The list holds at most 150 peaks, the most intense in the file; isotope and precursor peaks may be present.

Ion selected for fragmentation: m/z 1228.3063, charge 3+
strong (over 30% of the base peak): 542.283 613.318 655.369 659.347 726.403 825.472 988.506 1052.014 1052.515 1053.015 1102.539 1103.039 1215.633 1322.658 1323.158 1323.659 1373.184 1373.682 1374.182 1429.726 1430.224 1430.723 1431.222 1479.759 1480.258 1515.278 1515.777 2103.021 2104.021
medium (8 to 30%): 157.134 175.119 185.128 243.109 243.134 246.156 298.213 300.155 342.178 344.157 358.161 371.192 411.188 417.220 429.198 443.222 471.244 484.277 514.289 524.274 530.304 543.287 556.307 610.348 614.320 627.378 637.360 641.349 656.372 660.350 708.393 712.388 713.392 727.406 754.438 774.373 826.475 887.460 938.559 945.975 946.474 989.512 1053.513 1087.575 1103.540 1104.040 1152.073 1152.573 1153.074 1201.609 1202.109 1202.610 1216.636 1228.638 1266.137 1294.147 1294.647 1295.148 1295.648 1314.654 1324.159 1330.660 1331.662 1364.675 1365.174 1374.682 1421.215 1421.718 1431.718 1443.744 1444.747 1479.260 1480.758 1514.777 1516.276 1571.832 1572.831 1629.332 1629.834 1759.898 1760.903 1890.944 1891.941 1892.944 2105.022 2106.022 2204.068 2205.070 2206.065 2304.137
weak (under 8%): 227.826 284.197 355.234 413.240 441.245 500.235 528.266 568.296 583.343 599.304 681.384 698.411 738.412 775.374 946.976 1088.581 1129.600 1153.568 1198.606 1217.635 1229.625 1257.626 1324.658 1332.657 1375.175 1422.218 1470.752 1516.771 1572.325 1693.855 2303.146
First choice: AILEDLAVLTGGQVVTPDMGMKLDQVTLDELGNAR
Posterior probability: 0.99
Elemental formula: C158H268N42O54S2; Calculated mass: 3681.8957 Da; Intensity explained: 88%; Bond coverage: 28 of 34; Neutral mass: 3681.897 Da
Annotated peaks: [(157.134, "a2"), (175.119, "y1"), (185.128, "b2"), (243.109, "GGQ internal"), (243.134, "LE internal"), (246.156, "y2"), (284.197, "LAV internal"), (298.213, "b3"), (300.155, "DLA internal"), (342.178, "GGQV internal"), (344.157, "TGGQ internal"), (358.161, "LED internal"), (417.220, "y4"), (429.198, "EDLA internal"), (471.244, "ILED internal"), (514.289, "a5"), (524.274, "b5-H2O"), (530.304, "y5"), (542.283, "b5"), (543.287, "b5 M+1"), (637.360, "b6-H2O"), (655.369, "b6"), (656.372, "b6 M+1"), (659.347, "y6"), (660.350, "y6 M+1"), (698.411, "a7"), (708.393, "b7-H2O"), (726.403, "b7"), (727.406, "b7 M+1"), (774.373, "y7"), (775.374, "y7 M+1"), (825.472, "b8"), (826.475, "b8 M+1"), (887.460, "y8"), (938.559, "b9"), (945.975, "y17++"), (946.474, "y17++ M+1"), (946.976, "y17++ M+2"), (988.506, "y9"), (989.512, "y9 M+1"), (1052.014, "y19++"), (1052.515, "y19++ M+1"), (1053.015, "y19++ M+2"), (1053.513, "y19++ M+3"), (1087.575, "y10"), (1088.581, "y10 M+1"), (1102.539, "y20++"), (1103.039, "y20++ M+1"), (1103.540, "y20++ M+2"), (1104.040, "y20++ M+3"), (1152.073, "y21++"), (1152.573, "y21++ M+1"), (1153.074, "y21++ M+2"), (1153.568, "y21++ M+3"), (1198.606, "y11-NH3"), (1201.609, "y22++"), (1202.109, "y22++ M+1"), (1202.610, "y22++ M+2"), (1215.633, "y11"), (1216.636, "y11 M+1"), (1217.635, "y11 M+2"), (1294.147, "y24++"), (1294.647, "y24++ M+1"), (1295.148, "y24++ M+2"), (1295.648, "y24++ M+3"), (1322.658, "y25++"), (1323.158, "y25++ M+1"), (1323.659, "y25++ M+2"), (1324.159, "y25++ M+3"), (1330.660, "y12"), (1331.662, "y12 M+1"), (1332.657, "y12 M+2"), (1364.675, "y26-NH3++"), (1365.174, "y26-NH3++ M+1"), (1373.184, "y26++"), (1373.682, "y26++ M+1"), (1374.182, "y26++ M+2"), (1374.682, "y26++ M+3"), (1421.215, "y27-NH3++"), (1421.718, "y27-NH3++ M+1"), (1422.218, "y27-NH3++ M+2"), (1429.726, "y27++"), (1430.224, "y27++ M+1"), (1430.723, "y27++ M+2"), (1431.222, "y27++ M+3"), (1443.744, "y13"), (1444.747, "y13 M+1"), (1470.752, "y28-NH3++"), (1479.260, "y28++"), (1479.759, "y28++ M+1"), (1480.258, "y28++ M+2"), (1480.758, "y28++ M+3"), (1514.777, "y29++"), (1515.278, "y29++ M+1"), (1515.777, "y29++ M+2"), (1516.276, "y29++ M+3"), (1571.832, "y14"), (1572.831, "y14 M+1"), (1759.898, "y16"), (1760.903, "y16 M+1"), (1890.944, "y17"), (1891.941, "y17 M+1"), (1892.944, "y17 M+2"), (2103.021, "y19"), (2104.021, "y19 M+1"), (2105.022, "y19 M+2"), (2106.022, "y19 M+3"), (2204.068, "y20"), (2205.070, "y20 M+1"), (2206.065, "y20 M+2"), (2303.146, "y21"), (2304.137, "y21 M+1")]

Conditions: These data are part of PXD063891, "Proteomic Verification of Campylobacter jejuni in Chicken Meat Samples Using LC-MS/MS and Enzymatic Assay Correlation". Recorded for this sample: material: bacterial colonies isolated from retail chicken meat; medium: selective agar, microaerobic, 37 °C; extract: whole-cell lysate, in-gel trypsin digest. Protease for the digest: trypsin. Tandem mass spectra were obtained on Orbitrap Exploris 240.